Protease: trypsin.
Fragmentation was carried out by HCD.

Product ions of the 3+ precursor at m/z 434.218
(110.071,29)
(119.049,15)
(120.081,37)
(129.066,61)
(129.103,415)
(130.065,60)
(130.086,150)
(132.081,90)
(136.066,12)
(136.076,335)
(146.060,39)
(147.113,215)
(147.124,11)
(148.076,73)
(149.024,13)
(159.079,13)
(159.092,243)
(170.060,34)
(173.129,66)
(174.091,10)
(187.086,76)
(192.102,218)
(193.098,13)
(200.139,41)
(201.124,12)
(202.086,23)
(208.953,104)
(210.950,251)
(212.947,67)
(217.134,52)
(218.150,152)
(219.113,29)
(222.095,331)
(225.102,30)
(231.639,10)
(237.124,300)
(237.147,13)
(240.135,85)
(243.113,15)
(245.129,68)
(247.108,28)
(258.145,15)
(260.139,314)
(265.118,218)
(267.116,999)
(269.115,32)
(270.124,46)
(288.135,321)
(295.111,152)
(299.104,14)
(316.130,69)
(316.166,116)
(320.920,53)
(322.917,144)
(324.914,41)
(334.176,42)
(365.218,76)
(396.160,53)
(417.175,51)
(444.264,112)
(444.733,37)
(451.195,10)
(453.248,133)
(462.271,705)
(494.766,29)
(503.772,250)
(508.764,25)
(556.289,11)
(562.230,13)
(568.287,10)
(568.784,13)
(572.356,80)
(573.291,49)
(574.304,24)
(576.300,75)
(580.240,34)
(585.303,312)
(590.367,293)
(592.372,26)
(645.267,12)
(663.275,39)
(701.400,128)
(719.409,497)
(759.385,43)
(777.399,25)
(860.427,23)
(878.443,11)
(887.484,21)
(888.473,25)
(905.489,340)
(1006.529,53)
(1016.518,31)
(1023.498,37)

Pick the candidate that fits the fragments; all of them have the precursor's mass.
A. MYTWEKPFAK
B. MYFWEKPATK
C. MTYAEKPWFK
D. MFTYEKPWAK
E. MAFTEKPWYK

MYTWEKPFAK, option A. A count of matched b and y ions gives 14 for A, 5 for B, 5 for C, 3 for D and 4 for E.

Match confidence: 0.99
Ion assignments:
y1	147.11
y2	218.15
y3	365.22
y4	462.27
y4^2	231.64
y5	590.37
y6	719.41
y7	905.49
y7^2	453.25
y8	1006.53
y8^2	503.77
y9^2	585.30
b2	295.11
b3	396.16
y1-18	129.10
y1-17	130.09
y2-18	200.14
y2-17	201.12
y4-18	444.26
y6-18	701.40
y7-18	887.48
y7-17^2	444.73
y8-18^2	494.77
y9-18^2	576.30
a2	267.12
internal PF-28	217.13
internal FA	219.11
internal YT-28	237.12
internal EK-18	240.14
internal PF	245.13
internal YT-18	247.11
internal EK	258.15
internal TW-28	260.14
internal YT	265.12
internal TW-18	270.12
internal TW	288.14
internal WE	316.13
internal PFA	316.17
internal TWE	417.18
internal YTW	451.20
internal YTWE	580.24
immonium F	120.08
immonium Y	136.08
immonium W	159.09